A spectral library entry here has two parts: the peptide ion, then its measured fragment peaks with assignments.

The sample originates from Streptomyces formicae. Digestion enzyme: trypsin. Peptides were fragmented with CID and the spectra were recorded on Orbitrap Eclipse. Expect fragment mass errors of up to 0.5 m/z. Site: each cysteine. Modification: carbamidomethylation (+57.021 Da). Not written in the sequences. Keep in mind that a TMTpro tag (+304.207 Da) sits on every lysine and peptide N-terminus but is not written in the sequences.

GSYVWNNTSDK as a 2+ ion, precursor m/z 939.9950
362.1 (4) [b1]
449.2 (8) [b2]
451.3 (53) [y1]
566.4 (11) [y2]
584.3 (5) [a3]
612.3 (25) [b3]
653.3 (24) [y3]
683.4 (11) [a4]
711.4 (70) [b4]
712.3 (8) [b4 13C]
754.3 (13) [y4]
825.4 (6)
868.4 (23) [y5]
869.4 (7)
897.4 (33) [b5]
898.0 (4)
898.5 (3)
900.4 (5)
917.4 (5)
918.0 (5)
922.4 (13)
923.0 (7)
931.0 (14) [precursor-H2O^2+]
931.4 (29)
982.2 (4)
982.5 (39) [y6]
983.4 (6) [y6 13C]
1011.5 (21) [b6]
1012.4 (4) [b6 13C]
1125.5 (16) [b7]
1150.6 (4) [y7-H2O]
1151.5 (10) [y7-NH3]
1168.6 (84) [y7]
1169.5 (21) [y7 13C]
1226.6 (19) [b8]
1267.6 (27) [y8]
1268.6 (4) [y8 13C]
1313.6 (10) [b9]
1410.7 (4) [b10-H2O]
1411.6 (11) [b10-NH3]
1428.7 (100) [b10]
1429.7 (19) [b10 13C]
1430.7 (13) [y9]
1446.5 (4)
1517.7 (8) [y10]
1574.7 (5)
1647.8 (3)
1649.8 (20)
1650.8 (5)
1701.9 (4)
1703.8 (6)
1704.7 (8)
1706.9 (9)
1707.8 (4)
1717.9 (14)
1718.8 (41)
1719.8 (15)
1720.2 (4)
1720.8 (28)
1721.8 (77)
1722.8 (47)
1723.8 (47)
1724.8 (35)
1750.8 (4)
Est. probability: 99%

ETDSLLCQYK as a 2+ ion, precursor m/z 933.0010
434.2 (12) [b1]
451.2 (25) [y1]
535.1 (7) [b2]
614.3 (32) [y2]
650.3 (66) [b3]
724.5 (6) [y3-H2O]
737.3 (10) [b4]
737.7 (5)
742.5 (24) [y3]
781.0 (10)
822.3 (6)
826.3 (6)
832.4 (8) [b5-H2O]
850.4 (43) [b5]
861.9 (7)
887.4 (10)
897.8 (8)
898.1 (11)
898.5 (7)
899.7 (8)
902.4 (55) [y4]
903.4 (7) [y4 13C]
910.4 (8)
911.0 (9)
913.2 (6)
914.9 (11)
915.4 (8)
923.9 (16) [precursor-H2O^2+]
924.4 (16)
963.5 (46) [b6]
964.5 (6) [b6 13C]
1015.6 (38) [y5]
1016.4 (9) [y5 13C]
1123.5 (33) [b7]
1128.5 (10) [y6]
1140.6 (6)
1160.6 (7)
1215.6 (100) [y7]
1216.7 (19) [y7 13C]
1251.5 (38) [b8]
1252.6 (9) [b8 13C]
1313.8 (6)
1330.7 (12) [y8]
1386.7 (7) [a9]
1414.6 (34) [b9]
1415.6 (14) [b9 13C]
1431.7 (46) [y9]
1432.7 (14) [y9 13C]
1560.7 (9)
1635.8 (25)
1689.8 (7)
1690.8 (8)
1691.7 (6)
1692.8 (6)
1703.8 (15)
1704.8 (57)
1705.8 (26)
1706.8 (29)
1707.8 (69)
1708.8 (53)
1709.8 (51)
1710.8 (50)
1711.8 (6)
1735.8 (6)
Est. probability: 99%

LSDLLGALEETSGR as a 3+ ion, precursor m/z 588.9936
232.1 (22) [y2]
319.1 (33) [y3]
367.2 (3)
396.1 (7) [y7^2+]
403.2 (3) [y4-NH3]
404.3 (5)
420.2 (29) [y4]
423.7 (14)
424.4 (3)
451.2 (7) [y9-H2O^2+]
452.2 (37)
452.8 (14)
460.2 (9) [y9^2+]
487.2 (6)
487.8 (100) [b7^2+]
488.4 (24)
490.2 (11)
515.2 (4)
515.8 (3)
516.8 (4) [y10^2+]
531.2 (9) [y5-H2O]
532.3 (11) [y5-NH3]
544.3 (74) [b8^2+]
544.9 (30)
549.2 (33) [y5]
550.2 (7) [y5 13C]
554.2 (6)
561.3 (5)
568.3 (5)
571.2 (19)
577.1 (28)
579.8 (11)
580.3 (7)
609.0 (37) [b9^2+]
620.3 (4) [b3]
660.3 (13) [y6-H2O]
673.4 (22) [b10^2+]
673.8 (11)
678.3 (61) [y6]
679.3 (13) [y6 13C]
709.9 (4)
714.8 (6) [b11-H2O^2+]
723.8 (45) [b11^2+]
724.4 (35)
733.4 (19) [b4]
734.4 (4) [b4 13C]
758.4 (52) [b12-H2O^2+]
758.9 (35)
767.4 (13)
767.9 (13) [b12^2+]
786.9 (5) [b13-H2O^2+]
787.4 (4)
791.4 (21) [y7]
792.4 (5) [y7 13C]
846.5 (15) [b5]
847.5 (4) [b5 13C]
862.4 (3) [y8]
901.4 (3) [y9-H2O]
903.4 (5) [b6]
919.4 (12) [y9]
920.4 (4) [y9 13C]
974.6 (23) [b7]
975.6 (7) [b7 13C]
1087.6 (5) [b8]
Est. probability: 99%

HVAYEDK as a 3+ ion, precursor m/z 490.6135
207.6 (3)
221.6 (6) [b1^2+]
243.0 (3)
265.1 (4)
271.1 (25) [b2^2+]
271.7 (5)
292.6 (3)
293.1 (14)
305.2 (3)
306.7 (76) [b3^2+]
307.2 (13)
339.2 (7)
374.2 (19)
374.6 (3)
387.8 (3)
388.2 (46) [b4^2+]
388.7 (12)
408.1 (3)
420.7 (6)
429.7 (29) [y4^2+]
430.2 (11)
438.7 (13)
439.3 (5)
442.2 (38) [b1]
443.2 (6) [b1 13C]
451.3 (37) [y1]
452.2 (4) [y1 13C]
452.7 (100) [b5^2+]
453.2 (25)
455.7 (4)
465.2 (6) [y5^2+]
469.7 (10)
472.3 (4)
474.2 (4)
481.4 (3)
481.9 (27)
484.7 (21) [precursor-H2O^3+]
510.3 (35) [b6^2+]
510.8 (13)
514.8 (5) [y6^2+]
515.3 (3)
541.4 (17) [b2]
542.3 (3) [b2 13C]
564.8 (2)
565.4 (3)
566.3 (81) [y2]
567.3 (15) [y2 13C]
600.6 (10)
612.4 (53) [b3]
613.3 (7) [b3 13C]
657.3 (3)
657.8 (7)
658.4 (5)
677.3 (6) [y3-H2O]
695.4 (50) [y3]
696.4 (7) [y3 13C]
738.4 (5)
775.4 (5) [b4]
823.4 (3)
824.5 (2)
858.5 (33) [y4]
859.4 (8) [y4 13C]
929.5 (5) [y5]
930.5 (3) [y5 13C]
Est. probability: 99%